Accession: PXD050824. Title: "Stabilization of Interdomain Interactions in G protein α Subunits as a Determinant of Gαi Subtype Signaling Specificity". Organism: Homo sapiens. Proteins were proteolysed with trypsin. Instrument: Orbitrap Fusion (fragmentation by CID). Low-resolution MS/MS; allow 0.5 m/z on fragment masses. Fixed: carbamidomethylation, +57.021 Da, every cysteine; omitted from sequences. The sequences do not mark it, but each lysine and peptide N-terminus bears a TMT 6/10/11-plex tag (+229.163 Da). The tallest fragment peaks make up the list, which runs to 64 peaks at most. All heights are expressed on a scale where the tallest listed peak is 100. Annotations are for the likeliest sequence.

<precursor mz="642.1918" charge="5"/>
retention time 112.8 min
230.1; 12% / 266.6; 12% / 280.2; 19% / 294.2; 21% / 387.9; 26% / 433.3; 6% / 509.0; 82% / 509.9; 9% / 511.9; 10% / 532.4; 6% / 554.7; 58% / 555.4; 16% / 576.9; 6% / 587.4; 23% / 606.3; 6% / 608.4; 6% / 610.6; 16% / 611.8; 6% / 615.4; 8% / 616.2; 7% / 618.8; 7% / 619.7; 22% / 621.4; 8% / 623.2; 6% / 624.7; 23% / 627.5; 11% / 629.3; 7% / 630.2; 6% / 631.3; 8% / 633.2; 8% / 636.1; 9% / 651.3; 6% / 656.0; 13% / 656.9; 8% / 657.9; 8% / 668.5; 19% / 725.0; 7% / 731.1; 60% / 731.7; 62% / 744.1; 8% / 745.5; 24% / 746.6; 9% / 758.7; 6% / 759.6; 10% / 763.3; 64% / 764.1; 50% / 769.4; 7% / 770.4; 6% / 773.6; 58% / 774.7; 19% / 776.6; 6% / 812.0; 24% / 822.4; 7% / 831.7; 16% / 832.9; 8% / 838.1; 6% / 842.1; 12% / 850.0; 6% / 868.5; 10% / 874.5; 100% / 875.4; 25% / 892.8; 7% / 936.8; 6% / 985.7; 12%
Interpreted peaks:
874.5	y19³⁺
509.0	y6²⁺
731.1	b14³⁺
773.6	y11²⁺
387.9	y4²⁺
812.0	b16³⁺
587.4	b1
619.7	b5²⁺
294.2	b1²⁺
831.7	b9²⁺
985.7	y15²⁺
842.1	y18³⁺
725.0	y10²⁺
838.1	y12²⁺
532.4	y2
Call: KPPVKPPTEPIGFDLEIEKR
Est. probability: 99%
Mods: only the fixed ones; Calculated monoisotopic mass: 3205.9250 Da; Precursor mass error: -0.7 ppm; Cleavages seen: 9 of 19; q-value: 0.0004; Source protein: Targeting protein for Xklp2 (TPX2, Q9ULW0); Position in protein: 421-440; Residues whose order the peaks leave open: P3-K5, P6-T8, I11-D14, L15-E16, I17-E18, K19-R20